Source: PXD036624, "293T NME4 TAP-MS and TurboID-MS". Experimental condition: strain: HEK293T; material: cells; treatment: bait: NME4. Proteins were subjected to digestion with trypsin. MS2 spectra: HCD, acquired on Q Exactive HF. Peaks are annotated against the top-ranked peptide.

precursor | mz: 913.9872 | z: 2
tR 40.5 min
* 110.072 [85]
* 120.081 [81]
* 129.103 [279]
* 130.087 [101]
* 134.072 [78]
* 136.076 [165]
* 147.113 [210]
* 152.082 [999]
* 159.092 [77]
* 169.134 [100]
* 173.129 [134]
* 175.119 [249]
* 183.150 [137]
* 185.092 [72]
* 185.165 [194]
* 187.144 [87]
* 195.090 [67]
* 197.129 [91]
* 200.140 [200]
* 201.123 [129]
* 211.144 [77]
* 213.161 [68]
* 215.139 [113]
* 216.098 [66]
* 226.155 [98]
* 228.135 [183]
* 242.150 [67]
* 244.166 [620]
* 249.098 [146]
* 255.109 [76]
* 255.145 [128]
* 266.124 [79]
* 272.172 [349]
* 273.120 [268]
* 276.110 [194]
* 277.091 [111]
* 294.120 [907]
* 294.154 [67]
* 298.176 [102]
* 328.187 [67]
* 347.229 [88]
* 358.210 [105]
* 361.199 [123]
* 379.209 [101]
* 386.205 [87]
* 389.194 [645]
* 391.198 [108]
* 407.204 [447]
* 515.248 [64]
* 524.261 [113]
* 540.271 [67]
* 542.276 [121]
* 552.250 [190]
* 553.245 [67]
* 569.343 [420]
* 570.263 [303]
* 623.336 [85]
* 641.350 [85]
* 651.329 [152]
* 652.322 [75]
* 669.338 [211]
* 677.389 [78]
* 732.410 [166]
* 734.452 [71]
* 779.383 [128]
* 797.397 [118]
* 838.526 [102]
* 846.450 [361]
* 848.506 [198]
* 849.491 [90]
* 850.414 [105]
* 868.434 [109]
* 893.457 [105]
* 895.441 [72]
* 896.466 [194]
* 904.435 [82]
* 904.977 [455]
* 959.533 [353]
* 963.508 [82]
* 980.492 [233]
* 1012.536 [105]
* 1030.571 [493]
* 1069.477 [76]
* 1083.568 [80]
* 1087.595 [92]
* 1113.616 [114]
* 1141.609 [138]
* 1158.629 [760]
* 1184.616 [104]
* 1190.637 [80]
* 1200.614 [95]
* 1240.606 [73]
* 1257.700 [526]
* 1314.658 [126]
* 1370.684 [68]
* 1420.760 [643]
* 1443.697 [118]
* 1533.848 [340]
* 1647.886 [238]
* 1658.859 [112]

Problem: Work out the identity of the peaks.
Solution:
* 175.119 = y1+ +R
* 272.172 = y2+ +P
* 569.343 = y5+ +PTV
* 732.410 = y6+ +Y
* 846.450 = y7+ +N
* 959.533 = y8+ +I
* 1030.571 = y9+ +A
* 1158.629 = y10+ +Q
* 1257.700 = y11+ +V
* 1420.760 = y12+ +Y
* 1533.848 = y13+ +I
* 1647.886 = y14+ +N
* 294.120 = b2+ +[Acetyl]-HN
* 407.204 = b3+ +I
* 570.263 = b4+ +Y
* 669.338 = b5+ +V
* 797.397 = b6+ +Q
* 868.434 = b7+ +A
* 255.145 = y2-NH3+
* 1141.609 = y10-NH3+
* 276.110 = b2-H2O+
* 277.091 = b2-NH3+
* 389.194 = b3-H2O+
* 553.245 = b4-NH3+
* 651.329 = b5-H2O+
* 779.383 = b6-H2O+
* 963.508 = b8-H2O+
* 1240.606 = b10-H2O+
* 152.082 = a1+
* 266.124 = a2+
* 379.209 = a3+
* 542.276 = a4+
* 904.977 = precursor-H2O++
* 169.134 = int(VP-CO)
* 173.129 = int(TV-CO)
* 197.129 = int(VP)
* 200.140 = int(NI-CO)
* 201.123 = int(TV)
* 228.135 = int(NI)
* 298.176 = int(PTV)
* 391.198 = int(NIY)
* 110.072 = imm(H)
* 136.076 = imm(Y)

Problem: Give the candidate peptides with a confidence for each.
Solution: [Acetyl]-HNIYVQAINYPTVPR (prob. 90%)

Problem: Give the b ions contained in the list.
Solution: b2, b3, b4, b5, b6 and b7.

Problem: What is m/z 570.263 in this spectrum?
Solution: The peak at m/z 570.263 comes from b4+, that is, the first 4 residues (HNIY), charge 1+.